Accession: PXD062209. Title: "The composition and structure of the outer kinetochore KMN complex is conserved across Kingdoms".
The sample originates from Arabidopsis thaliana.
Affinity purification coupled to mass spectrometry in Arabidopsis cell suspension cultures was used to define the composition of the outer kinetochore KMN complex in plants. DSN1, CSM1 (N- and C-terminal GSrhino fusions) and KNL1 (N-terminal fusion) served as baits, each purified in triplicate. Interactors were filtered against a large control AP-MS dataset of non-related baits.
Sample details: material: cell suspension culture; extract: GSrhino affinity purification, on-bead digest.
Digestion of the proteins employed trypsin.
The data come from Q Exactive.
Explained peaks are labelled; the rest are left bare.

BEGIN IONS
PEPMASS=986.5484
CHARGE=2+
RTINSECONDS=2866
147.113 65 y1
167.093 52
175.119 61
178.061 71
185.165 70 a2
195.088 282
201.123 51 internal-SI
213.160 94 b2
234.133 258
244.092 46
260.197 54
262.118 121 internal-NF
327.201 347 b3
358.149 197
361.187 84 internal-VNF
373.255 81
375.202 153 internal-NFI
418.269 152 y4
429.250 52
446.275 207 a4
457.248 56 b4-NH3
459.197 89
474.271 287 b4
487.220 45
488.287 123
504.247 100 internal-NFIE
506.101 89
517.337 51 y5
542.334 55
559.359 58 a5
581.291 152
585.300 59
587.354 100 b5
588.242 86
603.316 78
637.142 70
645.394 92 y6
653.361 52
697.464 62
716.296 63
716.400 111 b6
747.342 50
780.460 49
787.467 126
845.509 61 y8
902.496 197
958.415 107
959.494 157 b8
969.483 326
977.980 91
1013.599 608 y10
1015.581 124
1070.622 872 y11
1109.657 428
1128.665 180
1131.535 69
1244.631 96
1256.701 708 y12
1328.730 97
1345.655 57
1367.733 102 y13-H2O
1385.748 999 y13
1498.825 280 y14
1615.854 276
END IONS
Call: LVNFIEWGPASIQVALSK
How sure: 98%
Elemental formula: C93H146N22O25; Matched intensity: 57%; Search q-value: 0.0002; Measured neutral mass: 1971.082 Da